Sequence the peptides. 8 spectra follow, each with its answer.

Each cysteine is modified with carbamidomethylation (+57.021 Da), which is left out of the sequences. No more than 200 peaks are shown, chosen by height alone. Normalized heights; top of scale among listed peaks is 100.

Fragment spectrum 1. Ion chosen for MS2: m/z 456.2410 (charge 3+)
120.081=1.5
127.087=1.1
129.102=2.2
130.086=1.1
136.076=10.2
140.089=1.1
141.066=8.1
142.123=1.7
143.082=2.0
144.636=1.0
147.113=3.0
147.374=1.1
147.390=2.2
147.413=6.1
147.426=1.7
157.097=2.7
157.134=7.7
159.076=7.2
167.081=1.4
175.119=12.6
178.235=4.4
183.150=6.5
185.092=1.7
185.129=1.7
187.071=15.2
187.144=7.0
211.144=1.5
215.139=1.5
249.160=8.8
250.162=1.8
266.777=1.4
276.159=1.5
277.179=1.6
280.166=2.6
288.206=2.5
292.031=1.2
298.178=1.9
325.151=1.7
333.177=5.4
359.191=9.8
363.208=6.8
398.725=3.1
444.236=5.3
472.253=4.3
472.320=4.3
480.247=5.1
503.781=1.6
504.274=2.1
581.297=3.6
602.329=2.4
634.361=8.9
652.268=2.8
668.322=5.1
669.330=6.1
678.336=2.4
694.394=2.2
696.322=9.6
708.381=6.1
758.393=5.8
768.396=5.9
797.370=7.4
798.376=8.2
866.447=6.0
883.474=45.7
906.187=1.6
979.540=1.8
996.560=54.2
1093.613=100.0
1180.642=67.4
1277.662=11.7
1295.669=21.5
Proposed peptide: ADSPLSAPRPAER
ID confidence: very high
Modified residues: none | Species: Trichoplusia ni
Assignments: 175.119 y1 +R | 472.253 y4 +PAE | 363.208 y6(2+) +PR | 398.725 y7(2+) +A | 883.474 y8 +S | 996.560 y9 +L | 1093.613 y10 +P | 1180.642 y11 +S | 1295.669 y12 +D | 187.071 b2 +AD | 708.381 y6-NH3 | 866.447 y8-NH3 | 979.540 y9-NH3 | 1277.662 y12-H2O | 159.076 a2 | 157.097 int SP-CO | 167.081 int SP-H2O | 183.150 int PL-CO | 185.092 int SP | 211.144 int PL | 280.166 int SPL-H2O | 298.178 int SPL

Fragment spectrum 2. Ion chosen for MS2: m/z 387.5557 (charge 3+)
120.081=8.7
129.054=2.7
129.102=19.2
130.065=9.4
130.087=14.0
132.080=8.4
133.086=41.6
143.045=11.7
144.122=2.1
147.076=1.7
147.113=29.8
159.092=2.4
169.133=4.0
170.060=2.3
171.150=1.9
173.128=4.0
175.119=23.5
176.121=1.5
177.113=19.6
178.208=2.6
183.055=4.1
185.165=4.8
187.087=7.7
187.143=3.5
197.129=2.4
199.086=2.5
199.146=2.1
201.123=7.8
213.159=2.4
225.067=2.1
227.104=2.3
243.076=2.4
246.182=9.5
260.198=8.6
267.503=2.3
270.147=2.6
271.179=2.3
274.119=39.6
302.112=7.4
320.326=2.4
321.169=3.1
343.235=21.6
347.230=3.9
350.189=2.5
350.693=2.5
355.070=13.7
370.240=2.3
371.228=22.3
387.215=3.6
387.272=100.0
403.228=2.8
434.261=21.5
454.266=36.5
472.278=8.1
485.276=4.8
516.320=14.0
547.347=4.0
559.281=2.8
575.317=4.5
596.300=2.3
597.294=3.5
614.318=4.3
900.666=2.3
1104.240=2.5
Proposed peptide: KLNEELSSIK
ID confidence: very high
Modified residues: none | Species: Trichoplusia ni
Assignments: 147.113 y1 +K | 260.198 y2 +I | 347.230 y3 +S | 434.261 y4 +S | 547.347 y5 +L | 485.276 b4 | 614.318 b5 +E | 129.102 y1-H2O | 130.087 y1-NH3 | 596.300 b5-H2O | 597.294 b5-NH3

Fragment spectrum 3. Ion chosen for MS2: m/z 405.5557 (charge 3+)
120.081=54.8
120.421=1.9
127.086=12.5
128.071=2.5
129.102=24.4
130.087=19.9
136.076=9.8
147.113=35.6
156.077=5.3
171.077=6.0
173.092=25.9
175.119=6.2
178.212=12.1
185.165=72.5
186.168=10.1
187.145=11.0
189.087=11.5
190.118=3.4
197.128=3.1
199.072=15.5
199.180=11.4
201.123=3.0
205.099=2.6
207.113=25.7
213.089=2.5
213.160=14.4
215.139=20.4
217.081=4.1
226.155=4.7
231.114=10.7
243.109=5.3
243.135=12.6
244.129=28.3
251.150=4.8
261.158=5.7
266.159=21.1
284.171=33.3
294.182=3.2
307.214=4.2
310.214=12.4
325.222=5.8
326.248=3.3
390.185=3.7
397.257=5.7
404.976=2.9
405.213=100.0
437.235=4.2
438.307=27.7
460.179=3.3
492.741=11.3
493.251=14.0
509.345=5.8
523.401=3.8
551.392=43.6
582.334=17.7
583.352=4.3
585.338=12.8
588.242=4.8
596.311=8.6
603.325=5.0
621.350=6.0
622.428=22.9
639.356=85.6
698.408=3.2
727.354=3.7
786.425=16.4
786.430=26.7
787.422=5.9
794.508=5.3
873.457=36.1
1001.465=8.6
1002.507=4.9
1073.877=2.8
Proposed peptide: VIESFGGQIHK
ID confidence: very high
Modified residues: none | Species: Trichoplusia ni
Assignments: 147.113 y1 +K | 284.171 y2 +H | 397.257 y3 +I | 582.334 y5 +GQ | 639.356 y6 +G | 786.425 y7 +F | 873.457 y8 +S | 437.235 y8(2+) | 1002.507 y9 +E | 213.160 b2 +VI | 129.102 y1-H2O | 130.087 y1-NH3 | 266.159 y2-H2O | 492.741 y9-H2O(2+) | 185.165 a2 | 189.087 int ES-CO | 199.072 int ES-H2O | 205.099 int FG | 215.139 int IE-CO | 217.081 int ES | 243.109 int GGQ | 243.135 int IE | 251.150 int IH | 120.081 Imm-F | 186.168 a2+i | 787.422 y7+i

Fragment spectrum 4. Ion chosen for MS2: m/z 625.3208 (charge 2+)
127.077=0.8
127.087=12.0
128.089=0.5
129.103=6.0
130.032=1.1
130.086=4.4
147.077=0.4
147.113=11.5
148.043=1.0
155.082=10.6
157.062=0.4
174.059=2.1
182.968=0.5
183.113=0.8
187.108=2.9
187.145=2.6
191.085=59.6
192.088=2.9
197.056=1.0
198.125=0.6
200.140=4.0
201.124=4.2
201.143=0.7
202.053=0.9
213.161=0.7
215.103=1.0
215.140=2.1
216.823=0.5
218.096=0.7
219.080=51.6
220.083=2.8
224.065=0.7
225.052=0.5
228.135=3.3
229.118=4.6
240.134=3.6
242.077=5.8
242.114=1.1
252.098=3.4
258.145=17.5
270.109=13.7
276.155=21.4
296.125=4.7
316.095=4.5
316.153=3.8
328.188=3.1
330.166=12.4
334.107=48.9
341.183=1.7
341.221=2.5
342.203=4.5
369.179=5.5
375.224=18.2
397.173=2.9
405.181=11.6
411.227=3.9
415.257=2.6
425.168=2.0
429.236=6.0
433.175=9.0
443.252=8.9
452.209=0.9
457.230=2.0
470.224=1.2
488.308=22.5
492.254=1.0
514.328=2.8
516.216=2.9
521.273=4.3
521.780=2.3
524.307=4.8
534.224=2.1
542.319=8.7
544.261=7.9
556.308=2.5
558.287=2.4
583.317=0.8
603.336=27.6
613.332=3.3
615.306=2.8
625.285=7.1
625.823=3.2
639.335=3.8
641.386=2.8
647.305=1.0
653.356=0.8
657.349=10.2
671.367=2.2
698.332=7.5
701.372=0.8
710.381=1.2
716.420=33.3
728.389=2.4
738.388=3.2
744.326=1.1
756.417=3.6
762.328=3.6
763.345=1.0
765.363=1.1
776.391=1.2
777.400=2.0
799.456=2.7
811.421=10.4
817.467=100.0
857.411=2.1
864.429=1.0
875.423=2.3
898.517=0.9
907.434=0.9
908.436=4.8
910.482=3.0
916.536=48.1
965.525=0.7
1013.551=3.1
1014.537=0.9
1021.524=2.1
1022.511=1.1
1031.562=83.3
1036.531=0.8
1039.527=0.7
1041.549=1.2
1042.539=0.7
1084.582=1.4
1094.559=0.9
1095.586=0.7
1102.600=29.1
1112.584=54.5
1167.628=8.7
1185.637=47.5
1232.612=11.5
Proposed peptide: M[Oxidation]ADVTLDLVEK
ID confidence: very high
Modified residues: oxidation on M1 | Species: Trichoplusia ni
Assignments: 147.113 y1 +K | 276.155 y2 +E | 375.224 y3 +V | 488.308 y4 +L | 603.336 y5 +D | 716.420 y6 +L | 817.467 y7 +T | 916.536 y8 +V | 1031.562 y9 +D | 1102.600 y10 +A | 219.080 b2 +M[Oxidation]A | 334.107 b3 +D | 433.175 b4 +V | 534.224 b5 +T | 647.305 b6 +L | 762.328 b7 +D | 875.423 b8 +L | 129.103 y1-H2O | 130.086 y1-NH3 | 258.145 y2-H2O | 799.456 y7-H2O | 898.517 y8-H2O | 1013.551 y9-H2O | 1014.537 y9-NH3 | 1084.582 y10-H2O | 155.082 b2-CH4SO | 270.109 b3-CH4SO | 316.095 b3-H2O | 369.179 b4-CH4SO | 470.224 b5-CH4SO | 516.216 b5-H2O | 698.332 b7-CH4SO | 744.326 b7-H2O | 811.421 b8-CH4SO | 857.411 b8-H2O | 910.482 b9-CH4SO | 1039.527 b10-CH4SO | 191.085 a2 | 405.181 a4 | 183.113 int VT-H2O | 187.108 int DV-CO | 187.145 int TL-CO | 201.124 int VT | 213.161 int LV | 215.103 int DV | 215.140 int TL | 229.118 int LD | 316.153 int DVT | 328.188 int DLV | 330.166 int TLD | 342.203 int LDL | 429.236 int DVTL | 443.252 int TLDL | 457.230 int DLVE | 192.088 a2+i | 220.083 b2+i

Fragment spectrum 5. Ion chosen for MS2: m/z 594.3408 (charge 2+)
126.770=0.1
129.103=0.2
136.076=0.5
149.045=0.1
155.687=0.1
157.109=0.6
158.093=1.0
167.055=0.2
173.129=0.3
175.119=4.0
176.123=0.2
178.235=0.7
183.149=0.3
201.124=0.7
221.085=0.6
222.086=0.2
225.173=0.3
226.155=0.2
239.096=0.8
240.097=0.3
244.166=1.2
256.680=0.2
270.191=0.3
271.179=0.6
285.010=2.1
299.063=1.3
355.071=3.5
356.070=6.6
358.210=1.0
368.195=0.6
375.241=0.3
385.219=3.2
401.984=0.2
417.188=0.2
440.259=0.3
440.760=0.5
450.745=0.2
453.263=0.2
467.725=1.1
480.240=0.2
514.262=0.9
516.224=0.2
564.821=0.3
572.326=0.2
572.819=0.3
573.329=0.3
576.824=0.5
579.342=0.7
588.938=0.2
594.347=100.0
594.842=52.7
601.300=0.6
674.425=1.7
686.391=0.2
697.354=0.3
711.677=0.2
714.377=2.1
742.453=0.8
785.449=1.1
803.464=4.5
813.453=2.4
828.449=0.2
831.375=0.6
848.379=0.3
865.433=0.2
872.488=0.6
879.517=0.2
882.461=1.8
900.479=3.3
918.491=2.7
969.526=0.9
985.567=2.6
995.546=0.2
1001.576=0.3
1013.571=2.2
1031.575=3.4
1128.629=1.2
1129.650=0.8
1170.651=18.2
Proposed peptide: RLDESLVSLR
ID confidence: very high
Modified residues: none | Species: Trichoplusia ni
Assignments: 175.119 y1 +R | 375.241 y3 +SL | 674.425 y6 +SLV | 803.464 y7 +E | 918.491 y8 +D | 1031.575 y9 +L | 270.191 b2 +RL | 385.219 b3 +D | 514.262 b4 +E | 601.300 b5 +S | 714.377 b6 +L | 813.453 b7 +V | 900.479 b8 +S | 450.745 b8(2+) | 1013.571 b9 +L | 157.109 y1-H2O | 158.093 y1-NH3 | 271.179 y2-NH3 | 358.210 y3-NH3 | 785.449 y7-H2O | 368.195 b3-NH3 | 697.354 b6-NH3 | 882.461 b8-H2O | 995.546 b9-H2O | 872.488 a8 | 985.567 a9 | 173.129 int SL-CO | 201.124 int SL | 176.123 y1+i

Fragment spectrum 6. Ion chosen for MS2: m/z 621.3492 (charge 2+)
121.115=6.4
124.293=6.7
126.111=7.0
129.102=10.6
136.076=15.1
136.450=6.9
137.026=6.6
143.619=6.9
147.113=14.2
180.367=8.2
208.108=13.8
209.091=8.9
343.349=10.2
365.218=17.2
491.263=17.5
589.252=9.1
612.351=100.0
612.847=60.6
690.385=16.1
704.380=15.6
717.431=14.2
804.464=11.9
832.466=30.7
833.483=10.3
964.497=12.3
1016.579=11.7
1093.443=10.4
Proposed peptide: QPALDLLACIK
ID confidence: very high
Modified residues: only the fixed ones | Species: Trichoplusia ni
Assignments: 147.113 y1 +K | 491.263 y4 +ACI | 717.431 y6 +LL | 832.466 y7 +D | 1016.579 y9 +AL | 129.102 y1-H2O | 208.108 b2-H2O | 209.091 b2-NH3 | 804.464 b8-H2O | 964.497 b9-H2O

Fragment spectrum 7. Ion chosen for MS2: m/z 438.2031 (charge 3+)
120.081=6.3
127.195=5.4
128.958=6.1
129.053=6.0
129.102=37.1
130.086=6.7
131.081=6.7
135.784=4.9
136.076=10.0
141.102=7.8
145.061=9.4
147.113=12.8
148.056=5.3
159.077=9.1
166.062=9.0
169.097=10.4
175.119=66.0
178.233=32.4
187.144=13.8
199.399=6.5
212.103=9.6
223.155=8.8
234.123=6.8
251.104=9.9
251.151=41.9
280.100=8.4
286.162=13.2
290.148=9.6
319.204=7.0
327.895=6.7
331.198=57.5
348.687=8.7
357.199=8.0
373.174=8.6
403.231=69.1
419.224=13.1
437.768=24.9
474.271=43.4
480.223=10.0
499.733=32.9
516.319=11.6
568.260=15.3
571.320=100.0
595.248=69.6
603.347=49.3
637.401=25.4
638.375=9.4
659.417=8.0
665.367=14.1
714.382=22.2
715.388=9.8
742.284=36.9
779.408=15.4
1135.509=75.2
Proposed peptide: LHNDDM[Oxidation]PALDR
ID confidence: very high
Modified residues: oxidation on M6 | Species: Trichoplusia ni
Assignments: 175.119 y1 +R | 290.148 y2 +D | 403.231 y3 +L | 474.271 y4 +A | 571.320 y5 +P | 286.162 y5(2+) | 251.151 b2 +LH | 480.223 b4 +ND | 595.248 b5 +D | 742.284 b6 +M[Oxidation] | 1135.509 y10-CH4SO | 223.155 a2 | 141.102 int PA-CO | 169.097 int PA

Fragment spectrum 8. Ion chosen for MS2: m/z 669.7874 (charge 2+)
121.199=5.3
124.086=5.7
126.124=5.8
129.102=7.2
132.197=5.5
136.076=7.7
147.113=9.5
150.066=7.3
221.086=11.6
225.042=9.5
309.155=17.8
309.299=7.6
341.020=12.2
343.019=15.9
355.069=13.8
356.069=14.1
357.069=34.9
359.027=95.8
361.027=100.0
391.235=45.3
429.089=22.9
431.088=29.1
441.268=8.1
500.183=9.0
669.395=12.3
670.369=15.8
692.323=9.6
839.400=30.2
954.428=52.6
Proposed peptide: [Gln->pyro-Glu]-QAAMDFADDPFK
ID confidence: high
Modified residues: cyclisation to pyroglutamate on the N-terminus | Species: Trichoplusia ni
Assignments: 147.113 y1 +K | 391.235 y3 +PF | 692.323 y6 +ADD | 839.400 y7 +F | 954.428 y8 +D | 500.183 b5 | 129.102 y1-H2O

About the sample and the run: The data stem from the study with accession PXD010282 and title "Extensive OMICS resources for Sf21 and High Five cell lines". Organisms in this study: Spodoptera frugiperda and Trichoplusia ni. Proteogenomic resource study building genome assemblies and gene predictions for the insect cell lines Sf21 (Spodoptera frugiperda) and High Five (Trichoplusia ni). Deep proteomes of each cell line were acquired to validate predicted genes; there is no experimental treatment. The peptides come from proteins digested with trypsin. These are deconvoluted peaks, so an ion of higher charge, the precursor included, can appear at its 1+ m/z.